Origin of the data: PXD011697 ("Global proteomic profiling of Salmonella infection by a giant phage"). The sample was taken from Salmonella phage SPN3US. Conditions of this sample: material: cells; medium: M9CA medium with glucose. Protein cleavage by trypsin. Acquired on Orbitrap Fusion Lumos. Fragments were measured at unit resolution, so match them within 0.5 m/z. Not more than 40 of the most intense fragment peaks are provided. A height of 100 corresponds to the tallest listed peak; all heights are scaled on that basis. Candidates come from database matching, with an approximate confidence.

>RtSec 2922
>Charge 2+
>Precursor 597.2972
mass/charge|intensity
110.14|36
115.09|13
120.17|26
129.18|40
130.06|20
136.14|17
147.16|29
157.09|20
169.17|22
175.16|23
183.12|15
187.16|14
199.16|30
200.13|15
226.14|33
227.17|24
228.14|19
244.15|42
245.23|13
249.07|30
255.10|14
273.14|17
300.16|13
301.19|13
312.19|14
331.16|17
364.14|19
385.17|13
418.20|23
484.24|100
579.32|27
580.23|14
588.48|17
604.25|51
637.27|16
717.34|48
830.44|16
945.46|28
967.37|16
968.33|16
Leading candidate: M(ox)TDIIWSSPK [secure]
Formula: C53H84N12O17S
Mass error: +0.0 ppm
Backbone bonds with an ion: 8 of 9
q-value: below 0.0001
Neutral mass: 1192.580 Da
Order taken from the database: M1-T2
Labelled peaks: a1 120.17, y1-H2O 129.18, y1 147.16, y2-H2O 226.14, y2 244.15, b2 249.07, y3 331.16, b3 364.14, y4 418.20, parent-H2O++ 588.48, y5 604.25, y6 717.34, y7 830.44, y8 945.46